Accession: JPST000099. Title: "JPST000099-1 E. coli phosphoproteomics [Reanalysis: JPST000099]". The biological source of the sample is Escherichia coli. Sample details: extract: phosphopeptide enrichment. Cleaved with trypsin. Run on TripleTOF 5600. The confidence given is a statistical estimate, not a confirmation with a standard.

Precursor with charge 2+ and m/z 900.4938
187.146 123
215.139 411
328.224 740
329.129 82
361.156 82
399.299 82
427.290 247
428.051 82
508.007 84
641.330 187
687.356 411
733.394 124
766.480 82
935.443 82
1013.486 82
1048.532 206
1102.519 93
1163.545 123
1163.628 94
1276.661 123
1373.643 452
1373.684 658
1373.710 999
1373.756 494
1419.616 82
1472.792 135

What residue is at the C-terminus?
Arginine, i.e. R.

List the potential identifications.
TILVPIDISDSELTQR
Reliability: 0.99

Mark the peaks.
y6+ = 733.394; y8+ = 935.443; y9+ = 1048.532; y10+ = 1163.545; y11+ = 1276.661; y12+ = 1373.684; y12++ = 687.356; b2+ = 215.139; b3+ = 328.224; b4+ = 427.290; a2+ = 187.146; a4+ = 399.299

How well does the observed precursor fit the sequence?
Computed m/z 900.4911, giving +3.0 ppm error.